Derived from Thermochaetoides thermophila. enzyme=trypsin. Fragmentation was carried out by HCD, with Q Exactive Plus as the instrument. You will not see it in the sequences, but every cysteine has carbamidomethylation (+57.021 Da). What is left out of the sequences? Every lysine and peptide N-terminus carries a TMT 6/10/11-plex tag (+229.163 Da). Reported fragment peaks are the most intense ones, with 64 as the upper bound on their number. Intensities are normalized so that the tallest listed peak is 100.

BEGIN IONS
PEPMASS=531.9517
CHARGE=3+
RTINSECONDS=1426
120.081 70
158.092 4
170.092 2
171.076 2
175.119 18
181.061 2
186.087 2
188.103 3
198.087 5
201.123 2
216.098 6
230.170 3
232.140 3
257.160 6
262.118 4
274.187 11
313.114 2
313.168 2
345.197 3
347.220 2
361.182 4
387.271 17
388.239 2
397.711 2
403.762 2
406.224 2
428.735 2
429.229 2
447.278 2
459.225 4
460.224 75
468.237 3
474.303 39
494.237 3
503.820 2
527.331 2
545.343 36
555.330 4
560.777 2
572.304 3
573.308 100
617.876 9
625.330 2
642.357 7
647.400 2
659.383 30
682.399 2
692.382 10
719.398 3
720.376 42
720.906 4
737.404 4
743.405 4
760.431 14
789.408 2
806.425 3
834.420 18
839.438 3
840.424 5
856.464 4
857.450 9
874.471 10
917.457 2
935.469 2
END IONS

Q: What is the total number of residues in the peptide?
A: Residues: 12.

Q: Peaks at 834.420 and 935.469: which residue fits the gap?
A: The interval measures 101.049 and matches threonine (T), residue mass 101.048.

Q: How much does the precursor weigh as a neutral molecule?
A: Using (m/z − 1.00728) × 3, the mass is 1592.833 Da.

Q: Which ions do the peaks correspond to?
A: 120.08 [immonium F]; 158.09 [y1-17]; 175.12 [y1]; 186.09 [internal NA]; 188.10 [internal NT-28]; 198.09 [internal NT-18]; 201.12 [internal SI]; 216.10 [internal NT]; 230.17 [cleaved tag]; 257.16 [y2-17]; 262.12 [internal FN]; 274.19 [y2]; 345.20 [b1]; 387.27 [y3]; 428.74 [y8-18^2]; 429.23 [y8-17^2]; 460.22 [b2]; 474.30 [y4]; 527.33 [y5-18]; 545.34 [y5]; 573.31 [b3]; 625.33 [y11^2]; 642.36 [y6-17]; 659.38 [y6]; 692.38 [a4]; 720.38 [b4]; 743.41 [y7-17]; 760.43 [y7]; 806.43 [a5]; 834.42 [b5]; 856.46 [y8-18]; 857.45 [y8-17]; 874.47 [y8]; 917.46 [b6-18]; 935.47 [b6]

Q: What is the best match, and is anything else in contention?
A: DDLFNTNASIVR (0.99)

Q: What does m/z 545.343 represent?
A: Identity of m/z 545.343: y5 - the last 5 residues (ASIVR), charge 1+.